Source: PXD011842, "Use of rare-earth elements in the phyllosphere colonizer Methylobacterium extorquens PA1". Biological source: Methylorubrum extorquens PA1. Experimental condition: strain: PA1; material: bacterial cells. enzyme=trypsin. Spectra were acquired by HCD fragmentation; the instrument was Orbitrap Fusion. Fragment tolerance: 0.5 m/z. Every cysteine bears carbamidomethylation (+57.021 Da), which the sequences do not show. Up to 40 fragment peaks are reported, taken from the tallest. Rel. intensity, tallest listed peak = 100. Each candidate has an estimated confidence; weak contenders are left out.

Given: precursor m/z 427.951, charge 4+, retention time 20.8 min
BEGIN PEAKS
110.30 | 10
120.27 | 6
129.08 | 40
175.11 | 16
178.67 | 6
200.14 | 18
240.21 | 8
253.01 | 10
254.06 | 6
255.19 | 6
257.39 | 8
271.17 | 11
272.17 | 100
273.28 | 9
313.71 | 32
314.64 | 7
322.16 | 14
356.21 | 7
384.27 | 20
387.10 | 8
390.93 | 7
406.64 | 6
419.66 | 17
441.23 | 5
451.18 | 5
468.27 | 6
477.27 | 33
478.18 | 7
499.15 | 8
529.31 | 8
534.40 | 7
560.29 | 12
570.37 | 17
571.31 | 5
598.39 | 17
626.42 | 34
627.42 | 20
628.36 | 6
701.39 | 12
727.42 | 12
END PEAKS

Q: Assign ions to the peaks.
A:
m/z 129.08: a1
m/z 175.11: y1
m/z 271.17: b2
m/z 272.17: y2
m/z 356.21: a3
m/z 384.27: b3
m/z 387.10: y3
m/z 419.66: b7++
m/z 468.27: b8-H2O++
m/z 477.27: b8++
m/z 560.29: b10-H2O++
m/z 570.37: y10++ or b5
m/z 701.39: b6

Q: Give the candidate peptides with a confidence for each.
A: RNIADMHDPSQGDPR 0.99

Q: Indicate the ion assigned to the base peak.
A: m/z 272.17, ion y2, the last 2 residues (PR), charge 1+.

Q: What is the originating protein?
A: Succinate--CoA ligase [ADP-forming] subunit beta (mtkA, A0A1S1P402), residues 227 to 241.

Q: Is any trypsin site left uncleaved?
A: Cleavage did not occur after R1; the total is 1.